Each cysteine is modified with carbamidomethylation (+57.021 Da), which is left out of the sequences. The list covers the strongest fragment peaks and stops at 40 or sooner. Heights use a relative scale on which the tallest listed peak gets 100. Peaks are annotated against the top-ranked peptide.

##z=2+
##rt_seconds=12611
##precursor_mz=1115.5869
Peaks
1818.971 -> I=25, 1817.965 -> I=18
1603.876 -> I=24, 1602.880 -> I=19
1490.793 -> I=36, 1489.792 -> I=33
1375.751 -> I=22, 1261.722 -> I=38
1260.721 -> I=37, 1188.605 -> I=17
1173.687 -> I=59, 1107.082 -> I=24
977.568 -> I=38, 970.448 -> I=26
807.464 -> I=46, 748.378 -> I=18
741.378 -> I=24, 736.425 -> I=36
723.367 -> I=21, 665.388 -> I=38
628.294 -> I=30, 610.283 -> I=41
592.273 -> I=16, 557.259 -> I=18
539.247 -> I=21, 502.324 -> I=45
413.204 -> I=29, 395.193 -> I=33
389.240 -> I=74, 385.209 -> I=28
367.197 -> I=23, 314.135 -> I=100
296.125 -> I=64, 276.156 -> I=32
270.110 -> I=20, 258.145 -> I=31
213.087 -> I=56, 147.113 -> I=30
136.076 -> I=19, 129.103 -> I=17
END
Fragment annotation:
147.113  y1
276.156  y2
389.240  y3
502.324  y4
665.388  y5
736.425  y6
807.464  y7
977.568  y9
1173.687  y11
1260.721  y12
1375.751  y13
1489.792  y14
1602.880  y15
1817.965  y18
213.087  b2
314.135  b3
413.204  b4
557.259  b6
628.294  b7
741.378  b8
970.448  b10
129.103  y1-H2O
258.145  y2-H2O
296.125  b3-H2O
395.193  b4-H2O
539.247  b6-H2O
610.283  b7-H2O
723.367  b8-H2O
385.209  a4
1107.082  precursor-NH3++
136.076  imm(Y)
1261.722  y12 13C
1490.793  y14 13C
1603.876  y15 13C
1818.971  y18 13C
Match: PDTVGSALNDSPVGLAAYILEK
Confidence in the match: firm, 99%
Also possible: none found
Chemical formula: C99H160N24O34
Theoretical neutral mass: 2229.1529 Da
Error: +2.9 ppm
Bonds covered: 17 of 21
Protein match: Epoxide hydrolase 1 (EPHX1, P07099)
Neutral mass: 2229.159 Da

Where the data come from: Origin (species): Homo sapiens. Digestion: trypsin. Which fragmentation method? HCD.